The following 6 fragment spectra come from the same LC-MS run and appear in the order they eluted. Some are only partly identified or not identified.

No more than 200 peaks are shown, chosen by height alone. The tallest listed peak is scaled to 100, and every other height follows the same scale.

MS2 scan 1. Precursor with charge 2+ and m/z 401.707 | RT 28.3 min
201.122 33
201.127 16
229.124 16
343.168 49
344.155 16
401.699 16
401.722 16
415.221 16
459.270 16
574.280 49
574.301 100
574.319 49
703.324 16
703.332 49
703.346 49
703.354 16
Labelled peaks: 459.270 [y4], 574.301 [y5 +D], 703.332 [y6 +E], 343.168 [y3-NH3], 201.122 [a2]
ID: VEDVQGR (high)
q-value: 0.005
Neutral mass: 801.399 Da

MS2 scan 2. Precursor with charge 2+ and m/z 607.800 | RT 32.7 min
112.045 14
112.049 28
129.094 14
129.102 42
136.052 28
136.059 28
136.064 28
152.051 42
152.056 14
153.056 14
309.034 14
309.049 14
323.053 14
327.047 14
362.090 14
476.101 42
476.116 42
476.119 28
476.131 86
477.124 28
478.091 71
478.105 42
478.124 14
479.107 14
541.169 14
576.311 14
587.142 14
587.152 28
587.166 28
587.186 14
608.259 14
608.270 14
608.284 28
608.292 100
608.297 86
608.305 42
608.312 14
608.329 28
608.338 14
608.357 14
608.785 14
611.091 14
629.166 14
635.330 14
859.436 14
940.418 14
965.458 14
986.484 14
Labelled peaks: -
ID: unknown
Neutral mass: 1213.585 Da

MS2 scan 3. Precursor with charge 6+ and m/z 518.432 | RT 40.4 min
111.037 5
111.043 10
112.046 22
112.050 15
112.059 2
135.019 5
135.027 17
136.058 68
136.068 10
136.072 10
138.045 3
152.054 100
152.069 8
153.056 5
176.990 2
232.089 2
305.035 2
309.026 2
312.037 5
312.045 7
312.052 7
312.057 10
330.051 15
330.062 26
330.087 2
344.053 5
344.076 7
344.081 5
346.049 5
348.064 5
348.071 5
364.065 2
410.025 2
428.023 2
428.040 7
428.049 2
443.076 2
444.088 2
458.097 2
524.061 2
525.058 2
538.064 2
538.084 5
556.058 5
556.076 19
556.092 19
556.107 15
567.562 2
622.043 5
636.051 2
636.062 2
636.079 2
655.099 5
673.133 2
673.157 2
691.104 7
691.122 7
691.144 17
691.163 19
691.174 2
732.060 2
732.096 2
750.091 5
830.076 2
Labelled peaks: -
ID: no peptide assigned
Neutral mass: 3104.548 Da

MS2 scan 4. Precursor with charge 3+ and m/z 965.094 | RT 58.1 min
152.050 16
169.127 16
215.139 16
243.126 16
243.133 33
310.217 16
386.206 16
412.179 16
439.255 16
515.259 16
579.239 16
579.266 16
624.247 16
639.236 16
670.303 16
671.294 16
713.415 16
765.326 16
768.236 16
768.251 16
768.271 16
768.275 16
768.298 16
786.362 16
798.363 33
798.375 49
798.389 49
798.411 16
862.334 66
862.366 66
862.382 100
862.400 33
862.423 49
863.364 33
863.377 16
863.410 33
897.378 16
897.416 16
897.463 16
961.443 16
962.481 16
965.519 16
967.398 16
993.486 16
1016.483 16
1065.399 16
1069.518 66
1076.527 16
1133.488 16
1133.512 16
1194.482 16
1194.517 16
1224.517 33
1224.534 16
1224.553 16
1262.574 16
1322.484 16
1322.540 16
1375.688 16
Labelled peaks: 579.266 [y4], 765.326 [y6 +AD], 862.366 [y7 +P], 961.443 [y8 +V], 1133.488 [y10 +GD], 786.362 [y14(2+)], 768.251 [b6], 1065.399 [b9 +PEA], 1322.484 [b11 +EQ], 515.259 [y4-CH4SO], 798.375 [y7-CH4SO], 967.398 [b9-H3PO4], 1224.517 [b11-H3PO4]
ID: RGES(+79.97)EEPEAEQPVLEGDVPADEM(+15.99)QR (high)
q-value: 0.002
Neutral mass: 2892.260 Da

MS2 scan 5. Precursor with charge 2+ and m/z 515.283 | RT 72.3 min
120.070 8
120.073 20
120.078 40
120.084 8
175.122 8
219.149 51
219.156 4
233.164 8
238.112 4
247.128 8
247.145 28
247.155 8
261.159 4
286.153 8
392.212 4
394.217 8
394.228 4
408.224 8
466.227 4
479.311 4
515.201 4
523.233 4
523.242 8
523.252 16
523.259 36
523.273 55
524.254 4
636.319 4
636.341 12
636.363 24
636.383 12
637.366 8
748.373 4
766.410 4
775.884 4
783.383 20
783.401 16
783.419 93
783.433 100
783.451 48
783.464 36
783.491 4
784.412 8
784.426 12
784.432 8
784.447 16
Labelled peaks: -
ID: unknown
Neutral mass: 1028.551 Da

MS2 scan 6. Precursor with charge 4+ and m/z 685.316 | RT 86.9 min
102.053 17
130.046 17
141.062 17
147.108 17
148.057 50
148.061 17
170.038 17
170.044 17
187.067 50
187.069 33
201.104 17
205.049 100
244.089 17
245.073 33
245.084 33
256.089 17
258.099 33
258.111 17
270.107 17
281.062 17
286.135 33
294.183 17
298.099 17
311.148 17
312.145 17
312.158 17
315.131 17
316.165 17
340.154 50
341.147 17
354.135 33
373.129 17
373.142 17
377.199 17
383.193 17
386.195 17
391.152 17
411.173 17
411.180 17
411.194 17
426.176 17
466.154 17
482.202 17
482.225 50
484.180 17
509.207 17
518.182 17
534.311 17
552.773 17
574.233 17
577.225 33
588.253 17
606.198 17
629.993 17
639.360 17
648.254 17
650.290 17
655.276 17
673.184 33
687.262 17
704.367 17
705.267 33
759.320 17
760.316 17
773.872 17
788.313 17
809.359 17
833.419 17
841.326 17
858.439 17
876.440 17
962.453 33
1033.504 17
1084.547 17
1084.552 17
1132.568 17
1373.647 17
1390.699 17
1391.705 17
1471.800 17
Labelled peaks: -
ID: none found
Neutral mass: 2737.235 Da

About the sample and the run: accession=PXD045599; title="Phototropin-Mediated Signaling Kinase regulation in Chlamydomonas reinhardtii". The biological source of the sample is Chlamydomonas reinhardtii. Proteins were digested with trypsin. Source instrument: TripleTOF 5600.